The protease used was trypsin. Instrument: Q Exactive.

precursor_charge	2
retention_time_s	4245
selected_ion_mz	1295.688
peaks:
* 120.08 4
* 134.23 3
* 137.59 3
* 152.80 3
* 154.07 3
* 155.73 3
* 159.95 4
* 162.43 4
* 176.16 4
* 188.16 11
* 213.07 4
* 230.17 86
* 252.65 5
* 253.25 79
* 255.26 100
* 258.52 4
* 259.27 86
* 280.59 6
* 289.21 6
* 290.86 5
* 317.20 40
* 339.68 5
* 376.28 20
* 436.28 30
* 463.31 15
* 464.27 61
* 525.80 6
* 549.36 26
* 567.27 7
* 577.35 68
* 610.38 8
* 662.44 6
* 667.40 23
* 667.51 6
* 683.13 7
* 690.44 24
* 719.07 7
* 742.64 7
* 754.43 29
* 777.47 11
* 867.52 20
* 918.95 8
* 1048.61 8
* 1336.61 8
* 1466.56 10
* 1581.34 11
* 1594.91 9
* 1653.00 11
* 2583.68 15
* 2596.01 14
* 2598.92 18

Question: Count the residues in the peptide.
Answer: It contains 19 residues.

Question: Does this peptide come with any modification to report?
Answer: Yes. The peptide carries the following: a TMT 6/10/11-plex tag on the N-terminus and a TMT 6/10/11-plex tag on K19.

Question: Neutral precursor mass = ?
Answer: In daltons, 2589.361, from (m/z − 1.00728) × 2.

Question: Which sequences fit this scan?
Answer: (tmt)-SFLLSGNQNQQNYLSGFSK(tmt) (prob. 0.99)

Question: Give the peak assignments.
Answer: {"120.08": "immonium F", "230.17": "intact tag", "289.21": "a1", "317.20": "b1", "376.28": "y1", "436.28": "a2", "463.31": "y2", "464.27": "b2", "549.36": "a3", "577.35": "b3", "610.38": "y3", "662.44": "a4", "667.40": "y4", "690.44": "b4", "754.43": "y5", "777.47": "b5", "867.52": "y6"}

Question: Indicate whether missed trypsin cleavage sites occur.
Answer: There are none.

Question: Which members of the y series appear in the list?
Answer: y1, y2, y3, y4, y5 and y6.

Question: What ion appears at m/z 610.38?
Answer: The ion y3 gives the peak at m/z 610.38; it corresponds to the last 3 residues (FSK), charge 1+.

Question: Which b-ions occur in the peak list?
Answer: b1, b2, b3, b4 and b5.